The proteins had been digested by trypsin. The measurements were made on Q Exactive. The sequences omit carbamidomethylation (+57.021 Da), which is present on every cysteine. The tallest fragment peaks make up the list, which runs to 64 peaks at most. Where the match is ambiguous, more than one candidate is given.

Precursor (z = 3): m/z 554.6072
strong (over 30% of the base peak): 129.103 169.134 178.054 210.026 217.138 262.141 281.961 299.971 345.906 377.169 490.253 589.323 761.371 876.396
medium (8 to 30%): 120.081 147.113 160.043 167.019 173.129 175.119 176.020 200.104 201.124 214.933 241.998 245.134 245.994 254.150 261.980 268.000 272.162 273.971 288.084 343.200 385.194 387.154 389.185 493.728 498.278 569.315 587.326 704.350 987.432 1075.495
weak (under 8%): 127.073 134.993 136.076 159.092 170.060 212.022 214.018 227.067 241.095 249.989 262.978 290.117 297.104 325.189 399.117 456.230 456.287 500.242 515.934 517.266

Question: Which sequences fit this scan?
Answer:
1. LMASLAAQDGDVIDDK [99%]

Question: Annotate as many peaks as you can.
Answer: 129.103 -> y1-H2O, 147.113 -> y1, 217.138 -> a2, 245.134 -> b2, 254.150 -> int. ASL-H2O, 262.141 -> y2, 272.162 -> int. ASL, 288.084 -> int. DGD, 290.117 -> int. MAS, 343.200 -> int. ASLA, 377.169 -> y3, 385.194 -> b4-H2O, 387.154 -> int. DGDV, 490.253 -> y4, 493.728 -> y9-H2O²⁺, 498.278 -> b5-H2O, 569.315 -> b6-H2O, 587.326 -> b6, 589.323 -> y5, 704.350 -> y6, 761.371 -> y7, 876.396 -> y8, 987.432 -> y9-NH3, 1075.495 -> y10